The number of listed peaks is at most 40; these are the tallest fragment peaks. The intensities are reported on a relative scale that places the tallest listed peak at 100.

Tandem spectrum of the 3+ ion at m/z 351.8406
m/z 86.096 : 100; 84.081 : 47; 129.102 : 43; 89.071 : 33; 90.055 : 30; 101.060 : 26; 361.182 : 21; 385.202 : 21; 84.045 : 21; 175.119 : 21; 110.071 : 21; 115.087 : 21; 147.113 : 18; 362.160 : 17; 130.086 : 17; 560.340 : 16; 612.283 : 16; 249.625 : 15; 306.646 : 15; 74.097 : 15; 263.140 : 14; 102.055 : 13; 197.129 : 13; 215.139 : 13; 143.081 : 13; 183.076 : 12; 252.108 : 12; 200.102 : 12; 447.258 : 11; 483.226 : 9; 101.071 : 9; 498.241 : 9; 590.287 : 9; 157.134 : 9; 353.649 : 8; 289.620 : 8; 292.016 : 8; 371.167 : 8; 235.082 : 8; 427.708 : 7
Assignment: AQLENHADR
Posterior probability: 0.99
Molecular formula: C42H68N16O16
Theoretical neutral mass: 1052.4999 Da
Error: +0.0 ppm
Share of listed intensity explained: 44%
Cleavages seen: 6 of 8
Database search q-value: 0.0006
Species: Helicobacter pylori
Measured neutral mass: 1052.500 Da
Identified fragments:
m/z 86.096 : 100 "immonium L/I"; 84.081 : 47 "unknown"; 129.102 : 43 "unknown"; 89.071 : 33 "unknown"; 90.055 : 30 "unknown"; 101.060 : 26 "unknown"; 361.182 : 21 "y3"; 385.202 : 21 "unknown"; 84.045 : 21 "immonium E-H2O"; 175.119 : 21 "y1"; 110.071 : 21 "immonium H"; 115.087 : 21 "unknown"; 147.113 : 18 "unknown"; 362.160 : 17 "y6-H2O++"; 130.086 : 17 "unknown"; 560.340 : 16 "unknown"; 612.283 : 16 "y5"; 249.625 : 15 "y4++"; 306.646 : 15 "y5++"; 74.097 : 15 "unknown"; 263.140 : 14 "unknown"; 102.055 : 13 "immonium E"; 197.129 : 13 "unknown"; 215.139 : 13 "unknown"; 143.081 : 13 "unknown"; 183.076 : 12 "b2-NH3"; 252.108 : 12 "unknown"; 200.102 : 12 "b2"; 447.258 : 11 "unknown"; 483.226 : 9 "y8-NH3++"; 101.071 : 9 "immonium Q"; 498.241 : 9 "y4"; 590.287 : 9 "unknown"; 157.134 : 9 "unknown"; 353.649 : 8 "unknown"; 289.620 : 8 "unknown"; 292.016 : 8 "unknown"; 371.167 : 8 "y6++"; 235.082 : 8 "unknown"; 427.708 : 7 "y7++"

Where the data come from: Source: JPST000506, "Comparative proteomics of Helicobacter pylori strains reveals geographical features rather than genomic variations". Sample details: organism: Helicobacter pylori. Protein digestion was performed with trypsin.